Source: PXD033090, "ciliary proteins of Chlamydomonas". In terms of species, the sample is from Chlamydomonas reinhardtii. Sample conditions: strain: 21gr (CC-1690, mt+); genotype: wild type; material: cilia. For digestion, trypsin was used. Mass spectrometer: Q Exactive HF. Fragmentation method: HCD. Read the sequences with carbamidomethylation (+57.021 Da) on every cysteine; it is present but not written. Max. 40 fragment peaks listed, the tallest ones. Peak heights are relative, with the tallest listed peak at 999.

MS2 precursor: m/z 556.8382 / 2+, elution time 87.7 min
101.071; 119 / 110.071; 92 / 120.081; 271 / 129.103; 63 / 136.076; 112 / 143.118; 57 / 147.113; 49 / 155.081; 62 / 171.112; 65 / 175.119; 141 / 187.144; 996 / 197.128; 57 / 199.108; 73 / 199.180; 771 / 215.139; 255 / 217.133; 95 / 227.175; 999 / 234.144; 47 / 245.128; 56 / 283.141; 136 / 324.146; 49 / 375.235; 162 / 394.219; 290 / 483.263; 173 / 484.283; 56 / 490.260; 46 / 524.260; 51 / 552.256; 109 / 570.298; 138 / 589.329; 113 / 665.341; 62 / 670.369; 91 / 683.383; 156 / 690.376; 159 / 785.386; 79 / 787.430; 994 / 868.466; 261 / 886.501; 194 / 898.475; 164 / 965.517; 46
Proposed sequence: ILVPTVDTVR (50%); else IIVPTVDTVR (50%)
Ion assignments (best match): 171.112 [internal PT-CO], 175.119 [y1], 197.128 [internal VP], 199.108 [internal PT], 199.180 [a2], 227.175 [b2], 375.235 [y3], 394.219 [y7 2+], 490.260 [y4], 589.329 [y5], 690.376 [y6], 787.430 [y7], 886.501 [y8]